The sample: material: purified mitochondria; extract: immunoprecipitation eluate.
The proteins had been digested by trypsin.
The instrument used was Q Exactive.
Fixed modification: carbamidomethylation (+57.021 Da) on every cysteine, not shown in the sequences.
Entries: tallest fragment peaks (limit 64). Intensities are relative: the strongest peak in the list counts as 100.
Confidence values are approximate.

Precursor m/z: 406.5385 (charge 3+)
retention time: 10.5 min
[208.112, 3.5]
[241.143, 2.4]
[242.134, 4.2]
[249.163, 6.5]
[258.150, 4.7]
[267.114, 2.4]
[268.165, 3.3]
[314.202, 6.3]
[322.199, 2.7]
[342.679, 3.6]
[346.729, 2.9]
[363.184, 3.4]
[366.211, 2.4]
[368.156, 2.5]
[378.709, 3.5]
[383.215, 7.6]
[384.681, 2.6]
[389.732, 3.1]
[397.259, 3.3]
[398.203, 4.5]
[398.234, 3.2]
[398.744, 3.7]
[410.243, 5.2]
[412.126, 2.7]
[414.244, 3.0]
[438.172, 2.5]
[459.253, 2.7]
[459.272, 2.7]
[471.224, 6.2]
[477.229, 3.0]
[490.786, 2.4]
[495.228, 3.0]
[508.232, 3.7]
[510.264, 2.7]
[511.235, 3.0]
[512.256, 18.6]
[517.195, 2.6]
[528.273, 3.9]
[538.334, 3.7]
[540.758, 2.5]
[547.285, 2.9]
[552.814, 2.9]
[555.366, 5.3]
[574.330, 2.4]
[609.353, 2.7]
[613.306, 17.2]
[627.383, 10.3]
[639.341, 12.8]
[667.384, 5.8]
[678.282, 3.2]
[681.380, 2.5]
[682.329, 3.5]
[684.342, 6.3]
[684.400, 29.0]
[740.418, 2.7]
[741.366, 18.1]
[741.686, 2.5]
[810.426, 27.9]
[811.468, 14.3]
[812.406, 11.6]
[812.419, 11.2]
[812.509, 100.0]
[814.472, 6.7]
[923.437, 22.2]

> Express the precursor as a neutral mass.
M = (m/z − 1.00728) × 3 = 1216.594 Da.

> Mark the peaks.
  249.16 a2
  342.68 y6++
  368.16 int TEH
  383.22 y3
  471.22 y9++
  477.23 b4
  495.23 y4-NH3
  512.26 y4
  613.31 y5
  684.34 y6
  741.37 y7
  812.41 y8
  923.44 y9-H2O

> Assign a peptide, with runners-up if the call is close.
YIEAGATEHAR - confident

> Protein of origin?
H(+)-exporting diphosphatase (CHLRE_09g394436v5, A8J0B0), residues 687 to 697 (shared; other genes: 1).